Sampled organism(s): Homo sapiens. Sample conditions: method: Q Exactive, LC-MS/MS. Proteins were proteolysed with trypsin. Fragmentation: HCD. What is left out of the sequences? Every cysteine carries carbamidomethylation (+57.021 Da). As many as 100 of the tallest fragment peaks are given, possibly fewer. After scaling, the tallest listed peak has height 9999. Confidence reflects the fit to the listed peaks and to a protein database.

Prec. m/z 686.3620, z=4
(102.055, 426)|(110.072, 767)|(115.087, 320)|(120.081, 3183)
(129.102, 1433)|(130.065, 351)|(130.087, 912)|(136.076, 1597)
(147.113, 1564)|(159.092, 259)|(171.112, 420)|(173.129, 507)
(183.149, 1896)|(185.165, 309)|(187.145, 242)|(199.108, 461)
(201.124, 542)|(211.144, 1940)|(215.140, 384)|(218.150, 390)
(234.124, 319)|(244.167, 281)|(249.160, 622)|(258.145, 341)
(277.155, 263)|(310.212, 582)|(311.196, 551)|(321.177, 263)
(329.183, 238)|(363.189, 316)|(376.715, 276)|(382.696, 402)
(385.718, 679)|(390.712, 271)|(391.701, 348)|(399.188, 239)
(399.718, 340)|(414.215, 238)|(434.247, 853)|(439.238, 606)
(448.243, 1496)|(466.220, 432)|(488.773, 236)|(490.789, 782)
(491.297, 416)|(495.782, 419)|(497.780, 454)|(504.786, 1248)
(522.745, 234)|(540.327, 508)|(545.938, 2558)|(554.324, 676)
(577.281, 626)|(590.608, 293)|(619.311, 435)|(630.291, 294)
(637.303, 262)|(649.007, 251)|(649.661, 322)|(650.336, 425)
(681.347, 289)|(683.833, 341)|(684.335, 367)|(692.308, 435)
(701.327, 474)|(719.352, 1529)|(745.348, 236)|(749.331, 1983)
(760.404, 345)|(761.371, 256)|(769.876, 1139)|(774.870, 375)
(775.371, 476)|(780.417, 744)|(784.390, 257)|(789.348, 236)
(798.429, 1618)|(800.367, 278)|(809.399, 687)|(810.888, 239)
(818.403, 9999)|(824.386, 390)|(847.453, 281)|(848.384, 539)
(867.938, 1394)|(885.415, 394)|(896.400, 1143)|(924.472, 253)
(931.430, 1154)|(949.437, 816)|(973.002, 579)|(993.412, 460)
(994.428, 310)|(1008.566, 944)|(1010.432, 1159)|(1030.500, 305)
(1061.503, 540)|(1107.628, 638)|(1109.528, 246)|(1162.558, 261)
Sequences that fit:
1. FGKHGGTIPIVPTAEFQDRISGASEK (probable, 90%)
Modified residues: none
Matched intensity: 63%
Protein: Glutamate dehydrogenase 1, mitochondrial (GLUD1, P00367)
Species: Homo sapiens
Measured neutral mass: 2741.419 Da
Order not shown by the fragments: F1-I8, F16-A23, S24-E25
Marked peaks: imm. E (102.055); imm. H (110.072); imm. F (120.081); y1-H2O (129.102); y2-NH3^2+ (130.065); y1-NH3 (130.087); y1 (147.113); int. PT-CO (171.112); int. IS-CO (173.129); int. IP-CO (183.149); int. TI-CO (187.145); int. PT (199.108); int. IS (201.124); int. IP (211.144); int. TI (215.140); y2-H2O (258.145); int. PIV (310.212); int. GGTI (329.183); y3 (363.189); b8-H2O^2+ (390.712); int. PTAE (399.188); b8^2+ (399.718); b9-H2O^2+ (439.238); b9^2+ (448.243); b10-H2O^2+ (495.782); b10^2+ (504.786); y15^3+ (545.938); b11^2+ (554.324); y11^2+ (619.311); y18^3+ (649.007); y12^2+ (683.833); y12^2+ isotope (684.335); y13^2+ (719.352); y14-NH3^2+ (761.371); y14^2+ (769.876); b8-H2O (780.417); b8 (798.429); y15-H2O^2+ (809.399); y15^2+ (818.403); y16^2+ (867.938); y17^2+ (924.472); y18^2+ (973.002); b10 (1008.566); b11 (1107.628)